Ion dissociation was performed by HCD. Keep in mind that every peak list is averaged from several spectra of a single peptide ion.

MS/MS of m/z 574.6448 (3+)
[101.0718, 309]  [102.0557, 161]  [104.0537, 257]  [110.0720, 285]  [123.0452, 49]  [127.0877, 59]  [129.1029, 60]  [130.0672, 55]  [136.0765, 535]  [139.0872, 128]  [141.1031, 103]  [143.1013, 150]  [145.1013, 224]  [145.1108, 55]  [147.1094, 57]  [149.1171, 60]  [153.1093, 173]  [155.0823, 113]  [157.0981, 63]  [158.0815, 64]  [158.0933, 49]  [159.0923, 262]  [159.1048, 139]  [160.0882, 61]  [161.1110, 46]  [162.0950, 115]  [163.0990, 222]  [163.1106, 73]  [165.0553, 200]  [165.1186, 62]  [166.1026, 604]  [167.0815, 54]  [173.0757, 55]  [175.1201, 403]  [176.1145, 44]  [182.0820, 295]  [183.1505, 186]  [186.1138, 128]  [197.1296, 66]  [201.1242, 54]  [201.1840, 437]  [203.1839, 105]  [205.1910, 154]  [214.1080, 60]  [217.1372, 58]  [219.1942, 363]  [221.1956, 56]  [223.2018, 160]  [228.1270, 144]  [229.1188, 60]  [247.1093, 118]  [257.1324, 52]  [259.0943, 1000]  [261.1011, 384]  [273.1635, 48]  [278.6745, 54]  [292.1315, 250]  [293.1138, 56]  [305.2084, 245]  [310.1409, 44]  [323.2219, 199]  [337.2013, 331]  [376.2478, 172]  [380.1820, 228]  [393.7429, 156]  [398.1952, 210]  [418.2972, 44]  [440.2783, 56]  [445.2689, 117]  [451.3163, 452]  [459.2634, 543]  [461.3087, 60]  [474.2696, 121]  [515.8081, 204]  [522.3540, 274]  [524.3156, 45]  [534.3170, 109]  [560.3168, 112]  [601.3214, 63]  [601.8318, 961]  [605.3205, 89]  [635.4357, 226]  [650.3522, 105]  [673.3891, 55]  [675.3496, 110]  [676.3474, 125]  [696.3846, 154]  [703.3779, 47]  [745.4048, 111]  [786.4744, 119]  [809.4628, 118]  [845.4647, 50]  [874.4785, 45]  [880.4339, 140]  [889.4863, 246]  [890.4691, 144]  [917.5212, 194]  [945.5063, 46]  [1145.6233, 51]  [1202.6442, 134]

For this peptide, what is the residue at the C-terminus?
Y, tyrosine.

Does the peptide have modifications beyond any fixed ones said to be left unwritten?
Yes - an iTRAQ 8-plex tag on the N-terminus.

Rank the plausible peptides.
[+304.2054]-RPDLMIDGPLQY, 99%

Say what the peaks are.
601.83  b(8)++
459.26  b(5)++
136.08  imm. Y
337.20  b(3)++
101.07  imm. Q
182.08  y(1)+
104.05  imm. M
292.13  y(2)-H2O+
305.21  whole tag
515.81  b(6)++
917.52  b(5)+
393.74  b(4)++
1202.64  b(8)+
786.47  b(4)+
650.35  b(9)++
461.31  b(1)+
293.11  y(2)-NH3+
673.39  b(3)+
1145.62  b(7)+
310.14  y(2)+

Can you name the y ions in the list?
y1 and y2.

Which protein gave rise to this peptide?
Phosphate acetyltransferase (pta, P0A9M8), residues 616 to 627.

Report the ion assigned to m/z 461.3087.
The peak at m/z 461.3087 is b(1)+: the first residue (R), charge 1+.